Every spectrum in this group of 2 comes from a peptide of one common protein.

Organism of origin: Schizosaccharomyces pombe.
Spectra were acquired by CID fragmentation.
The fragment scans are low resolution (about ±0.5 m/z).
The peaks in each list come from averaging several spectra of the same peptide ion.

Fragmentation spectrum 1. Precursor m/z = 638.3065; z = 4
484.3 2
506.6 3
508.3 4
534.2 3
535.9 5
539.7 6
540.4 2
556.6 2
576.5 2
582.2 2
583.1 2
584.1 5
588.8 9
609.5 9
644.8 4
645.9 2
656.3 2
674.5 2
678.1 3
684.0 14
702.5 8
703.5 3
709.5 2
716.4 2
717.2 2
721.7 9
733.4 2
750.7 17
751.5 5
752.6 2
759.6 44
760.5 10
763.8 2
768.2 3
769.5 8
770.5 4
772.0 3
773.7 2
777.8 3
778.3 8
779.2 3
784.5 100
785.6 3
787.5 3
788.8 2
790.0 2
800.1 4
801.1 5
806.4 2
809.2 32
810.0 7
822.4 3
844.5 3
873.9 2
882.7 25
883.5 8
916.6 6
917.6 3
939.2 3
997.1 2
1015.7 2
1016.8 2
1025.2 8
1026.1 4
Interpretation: SLTSLGDIFVNDAFGTAHRAHSSM(ox) (prob. 99%)
Explained peaks: y16 3+ = 588.8 | y11 2+ = 609.5 | y12 2+ = 644.8 | y19 3+ = 684.0 | y20 3+ = 721.7 | y21 3+ or y14-H2O 2+ = 750.7 | y14 2+ = 759.6 | y22-H2O 3+ = 778.3 | y22 3+ = 784.5 | b8 = 787.5 | y15 2+ = 809.2 | y16 2+ = 882.7

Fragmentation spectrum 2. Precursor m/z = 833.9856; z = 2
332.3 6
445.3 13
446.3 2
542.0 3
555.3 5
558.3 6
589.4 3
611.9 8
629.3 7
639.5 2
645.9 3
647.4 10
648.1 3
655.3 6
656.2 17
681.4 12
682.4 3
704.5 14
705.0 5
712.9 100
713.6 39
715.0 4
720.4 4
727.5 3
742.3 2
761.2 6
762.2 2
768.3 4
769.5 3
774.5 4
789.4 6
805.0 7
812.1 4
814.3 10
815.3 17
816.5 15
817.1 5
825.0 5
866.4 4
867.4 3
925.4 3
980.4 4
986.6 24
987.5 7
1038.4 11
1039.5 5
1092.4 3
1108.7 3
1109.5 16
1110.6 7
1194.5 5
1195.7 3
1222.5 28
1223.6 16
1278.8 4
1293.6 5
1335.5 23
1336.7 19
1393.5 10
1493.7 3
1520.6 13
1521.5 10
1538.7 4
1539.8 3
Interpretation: LENPARPFLAILGGAK (prob. 99%)
Explained peaks: y5 or y9 2+ = 445.3 | y6 = 558.3 | y7 = 629.3 | y13 2+ = 656.2 | b6 = 681.4 | b6 iso1 = 682.4 | y14 2+ = 712.9 | y8 = 742.3 | b7-NH3 = 761.2 | b7-NH3 iso1 = 762.2 | p-H2O 2+ = 825.0 | b8 = 925.4 | y10 = 986.6 | y10 iso1 = 987.5 | b9 = 1038.4 | b9 iso1 = 1039.5 | b10-NH3 = 1092.4 | b10 = 1109.5 | b10 iso1 = 1110.6 | b11 = 1222.5 | b11 iso1 = 1223.6 | y13-NH3 = 1293.6 | b12 = 1335.5 | b12 iso1 = 1336.7 | b15 = 1520.6 | b15 iso1 = 1521.5

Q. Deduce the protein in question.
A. Phosphoglycerate kinase (pgk1, O60101).

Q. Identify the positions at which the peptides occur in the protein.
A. SLTSLGDIFVNDAFGTAHRAHSSM (151-174), LENPARPFLAILGGAK (198-213).

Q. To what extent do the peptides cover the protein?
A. Together they cover 40 out of 414 residues (10%).